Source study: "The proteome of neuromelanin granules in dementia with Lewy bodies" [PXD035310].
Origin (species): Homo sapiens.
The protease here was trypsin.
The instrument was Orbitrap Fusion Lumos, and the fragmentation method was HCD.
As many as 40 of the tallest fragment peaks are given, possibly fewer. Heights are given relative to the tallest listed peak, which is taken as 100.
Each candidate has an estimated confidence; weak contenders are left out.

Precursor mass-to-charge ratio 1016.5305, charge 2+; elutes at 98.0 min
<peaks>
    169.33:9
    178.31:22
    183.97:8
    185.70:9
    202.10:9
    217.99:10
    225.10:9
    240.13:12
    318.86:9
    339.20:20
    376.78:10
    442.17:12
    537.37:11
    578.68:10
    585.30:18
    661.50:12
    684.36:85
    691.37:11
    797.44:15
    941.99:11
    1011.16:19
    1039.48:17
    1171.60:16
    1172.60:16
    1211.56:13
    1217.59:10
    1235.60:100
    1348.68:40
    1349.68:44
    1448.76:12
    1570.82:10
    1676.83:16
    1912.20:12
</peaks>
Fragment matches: y8+ = 1039.48; y10+ = 1235.60; y11+ = 1348.68; b5+ = 585.30; b6+ = 684.36; b7+ = 797.44; y10-CH4SO+ = 1171.60; y10-H2O+ = 1217.59; b2-H2O+ = 240.13; b3-H2O+ = 339.20; y10-CH4SO+ 13C = 1172.60; y11+ 13C = 1349.68
Assignment: [Carbamidomethyl]-ISVNNVLPVFDNLM[Oxidation]QQK 0.40
Observed mass: 2031.046 Da